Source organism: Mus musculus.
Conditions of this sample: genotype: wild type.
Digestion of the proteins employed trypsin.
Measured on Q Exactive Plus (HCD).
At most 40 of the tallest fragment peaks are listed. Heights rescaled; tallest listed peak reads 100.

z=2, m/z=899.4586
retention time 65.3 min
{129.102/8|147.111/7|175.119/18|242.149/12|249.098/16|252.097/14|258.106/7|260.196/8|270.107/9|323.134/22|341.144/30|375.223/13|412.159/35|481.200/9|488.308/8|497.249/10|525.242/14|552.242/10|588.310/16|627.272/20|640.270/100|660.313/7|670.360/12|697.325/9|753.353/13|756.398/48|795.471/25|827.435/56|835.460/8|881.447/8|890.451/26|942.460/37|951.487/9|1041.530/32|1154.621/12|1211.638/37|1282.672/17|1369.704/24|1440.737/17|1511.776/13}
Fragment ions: y1+ +R = 175.119, y6+ = 588.310, y8+ +PA = 756.398, y9+ +A = 827.435, y10+ +D = 942.460, y11+ +V = 1041.530, y12+ +L = 1154.621, y13+ +G = 1211.638, y14+ +A = 1282.672, y15+ +S = 1369.704, y16+ +A = 1440.737, y17+ +A = 1511.776, b2-NH3+ = 270.107, b3-NH3+ = 341.144, b7-NH3+ = 627.272, parent-H2O++ = 890.451, internal AGL = 242.149
Plausible peptides:
- [Carbamidomethyl]-QTAASAGLVDAPAPSAASR (confidence 40%)
- something unlisted (confidence 60%)